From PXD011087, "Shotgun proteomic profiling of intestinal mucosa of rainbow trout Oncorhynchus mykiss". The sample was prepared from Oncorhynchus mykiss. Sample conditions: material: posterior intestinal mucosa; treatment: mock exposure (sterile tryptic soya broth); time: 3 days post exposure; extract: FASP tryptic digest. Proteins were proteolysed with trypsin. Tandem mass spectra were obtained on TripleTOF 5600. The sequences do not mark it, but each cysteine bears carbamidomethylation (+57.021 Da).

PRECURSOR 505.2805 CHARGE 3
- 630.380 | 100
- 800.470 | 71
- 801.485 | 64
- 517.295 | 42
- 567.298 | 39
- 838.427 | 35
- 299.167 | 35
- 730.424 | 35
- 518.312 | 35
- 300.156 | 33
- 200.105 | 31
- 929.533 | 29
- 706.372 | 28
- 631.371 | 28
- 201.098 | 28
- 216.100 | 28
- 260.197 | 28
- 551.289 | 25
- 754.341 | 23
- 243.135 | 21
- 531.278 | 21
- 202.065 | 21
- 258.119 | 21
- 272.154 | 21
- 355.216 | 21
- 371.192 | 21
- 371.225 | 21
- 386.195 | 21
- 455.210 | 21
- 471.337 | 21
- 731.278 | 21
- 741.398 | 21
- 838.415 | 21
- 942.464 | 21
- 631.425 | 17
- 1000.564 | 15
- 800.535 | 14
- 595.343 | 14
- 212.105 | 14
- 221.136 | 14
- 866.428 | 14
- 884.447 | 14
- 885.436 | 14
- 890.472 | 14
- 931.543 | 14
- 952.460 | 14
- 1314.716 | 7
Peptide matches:
1. AQVSQAEGLLEQLK: 98%
Monoisotopic mass: 1512.8148 Da | Precursor mass error: +3.2 ppm | Share of listed intensity explained: 37% | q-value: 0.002 | Order taken from the database: A1-Q2, S4-Q5, E7-L9, E11-Q12, L13-K14
Identified fragments:
  200.105 b2
  260.197 y2
  299.167 b3
  300.156 int(EGL)
  371.192 int(LEQ)
  371.225 y3-NH3
  517.295 y4
  567.298 b6-H2O
  630.380 y5
  754.341 b8-NH3
  866.428 b9-H2O
  884.447 b9
  929.533 y8
  1000.564 y9
  1314.716 y12